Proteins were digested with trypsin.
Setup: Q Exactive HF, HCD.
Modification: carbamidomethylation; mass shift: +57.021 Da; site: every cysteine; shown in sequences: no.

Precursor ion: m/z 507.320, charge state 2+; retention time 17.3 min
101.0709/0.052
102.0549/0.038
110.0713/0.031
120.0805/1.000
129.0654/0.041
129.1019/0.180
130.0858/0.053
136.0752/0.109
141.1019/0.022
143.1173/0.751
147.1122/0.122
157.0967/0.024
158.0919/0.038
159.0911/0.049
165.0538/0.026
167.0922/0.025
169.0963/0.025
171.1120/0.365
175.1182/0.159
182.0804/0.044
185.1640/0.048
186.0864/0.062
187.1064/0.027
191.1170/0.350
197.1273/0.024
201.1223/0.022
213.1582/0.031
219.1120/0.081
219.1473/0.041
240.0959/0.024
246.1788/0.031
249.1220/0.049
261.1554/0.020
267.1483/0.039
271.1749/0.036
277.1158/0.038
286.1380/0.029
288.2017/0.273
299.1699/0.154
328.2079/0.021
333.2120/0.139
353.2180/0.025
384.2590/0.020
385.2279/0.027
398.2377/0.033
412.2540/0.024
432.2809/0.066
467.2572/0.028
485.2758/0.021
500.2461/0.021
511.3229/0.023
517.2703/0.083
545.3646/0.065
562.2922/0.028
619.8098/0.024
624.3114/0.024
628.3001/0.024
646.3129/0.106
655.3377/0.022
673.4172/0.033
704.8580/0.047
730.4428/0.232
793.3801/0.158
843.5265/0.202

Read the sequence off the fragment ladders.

The precursor's neutral mass is 1012.625 Da, given m/z 507.320 and charge 2+.

Here is the y series, read from the C-terminus and starting from water plus a proton (19.018):
y1 147.1122: +128.0944 = K
y2 246.1788: +99.0666 = V
y3 333.2120: +87.0332 = S
y4 432.2809: +99.0689 = V
y5 545.3646: +113.0837 = L/I
y6 673.4172: +128.0526 = Q
y7 730.4428: +57.0256 = G
y8 843.5265: +113.0837 = L/I
Subtract the last y ion from the whole peptide (MH+): 170.11 = a gap (could be A + V, or G + L/I, in either order)

Combined: [gap 170.11]LGQLVSVK. These steps give only the mass of each gap. Read L as L or I.

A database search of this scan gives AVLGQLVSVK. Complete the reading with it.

170.11 = AV (calculated 170.106)
Calculated mass 1012.628 Da; observed 1012.625 Da.

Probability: 99%
Matched peaks: y1 (147.1122), y2 (246.1788), y3 (333.2120), y4 (432.2809), y5 (545.3646), y6 (673.4172), y7 (730.4428), y8 (843.5265), b2 (171.1120), y1-H2O (129.1019), y1-NH3 (130.0858), y6-H2O++ (328.2079), a2 (143.1173), int. LGQ (299.1699), int. VLGQ (398.2377), int. LGQL (412.2540), immonium Q (101.0709)